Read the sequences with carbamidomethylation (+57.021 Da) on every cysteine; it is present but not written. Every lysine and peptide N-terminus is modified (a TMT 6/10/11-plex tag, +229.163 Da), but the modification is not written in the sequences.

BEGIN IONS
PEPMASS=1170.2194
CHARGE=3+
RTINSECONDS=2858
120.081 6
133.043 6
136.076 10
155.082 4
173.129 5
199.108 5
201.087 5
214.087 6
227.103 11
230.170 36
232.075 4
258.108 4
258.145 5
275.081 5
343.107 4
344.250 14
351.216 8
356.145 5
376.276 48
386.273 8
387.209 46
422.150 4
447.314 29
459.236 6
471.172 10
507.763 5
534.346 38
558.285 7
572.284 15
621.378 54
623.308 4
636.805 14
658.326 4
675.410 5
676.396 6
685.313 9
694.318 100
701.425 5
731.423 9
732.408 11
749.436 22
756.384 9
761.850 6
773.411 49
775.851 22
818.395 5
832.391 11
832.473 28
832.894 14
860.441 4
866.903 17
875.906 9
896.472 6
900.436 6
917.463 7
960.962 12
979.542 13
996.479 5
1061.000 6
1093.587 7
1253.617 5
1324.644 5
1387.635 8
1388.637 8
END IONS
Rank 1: RGTGGDSGPEEDYLSLGAEACNFM[+15.9949]QSSAK (high)
Modified residues: oxidation on M24 | Monoisotopic mass: 3507.6288 Da | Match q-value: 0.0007 | Residues whose order the peaks leave open: G2-D6, L16-G17, A20-F23
Fragment assignments: 120.081 is Imm-F; 133.043 is Imm-C(cam); 136.076 is Imm-Y; 155.082 is int(GP); 199.108 is int(PE-CO); 201.087 is int(AE); 227.103 is int(PE); 230.170 is tag ion; 232.075 is int(AC); 258.108 is int(GAE); 258.145 is int(SLG); 275.081 is int(CN); 356.145 is int(PEE); 376.276 is y1; 386.273 is b1; 387.209 is b6++; 422.150 is int(CNF); 447.314 is y2; 459.236 is b8++; 471.172 is int(PEED); 507.763 is b9++; 534.346 is y3; 572.284 is b10++; 621.378 is y4; 636.805 is b11++; 685.313 is b12-H2O++; 694.318 is b12++; 731.423 is y5-H2O; 732.408 is y5-NH3; 749.436 is y5; 756.384 is b6-NH3; 773.411 is b6; 775.851 is b13++; 832.391 is b14++; 832.473 is y6-CH4SO; 832.894 is b14++ 13C; 860.441 is b7; 866.903 is b15-H2O++; 875.906 is b15++; 896.472 is y6; 900.436 is b8-NH3; 917.463 is b8; 960.962 is b17++; 979.542 is y7-CH4SO; 996.479 is b18++; 1061.000 is b19++; 1093.587 is y8-CH4SO; 1253.617 is y9-CH4SO; 1387.635 is b12; 1388.637 is b12 13C

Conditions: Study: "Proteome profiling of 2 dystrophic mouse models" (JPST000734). Biological source: Mus musculus. Enzyme used for proteolysis: trypsin. The spectra come from Q Exactive, and fragmentation was by HCD.